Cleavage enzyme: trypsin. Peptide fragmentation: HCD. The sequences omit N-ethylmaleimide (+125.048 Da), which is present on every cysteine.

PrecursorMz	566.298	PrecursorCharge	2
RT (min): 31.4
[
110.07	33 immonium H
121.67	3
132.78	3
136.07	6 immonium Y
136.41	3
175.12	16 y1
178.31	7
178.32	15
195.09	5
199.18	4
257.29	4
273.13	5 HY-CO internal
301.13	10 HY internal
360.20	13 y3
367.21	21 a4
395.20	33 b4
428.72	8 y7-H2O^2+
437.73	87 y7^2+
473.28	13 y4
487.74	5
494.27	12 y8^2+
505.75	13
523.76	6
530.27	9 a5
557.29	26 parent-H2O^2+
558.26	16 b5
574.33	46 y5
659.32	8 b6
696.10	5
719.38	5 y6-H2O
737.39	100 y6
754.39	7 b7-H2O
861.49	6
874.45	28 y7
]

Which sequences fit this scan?
SGLHYTIGQR 99%

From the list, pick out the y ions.
y1, y3, y4, y5, y6, y7 and y8.

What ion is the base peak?
The peak at m/z 737.39 comes from y6, that is, the last 6 residues (YTIGQR), charge 1+.

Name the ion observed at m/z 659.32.
At m/z 659.32 the ion is b6, which denotes the first 6 residues (SGLHYT), charge 1+.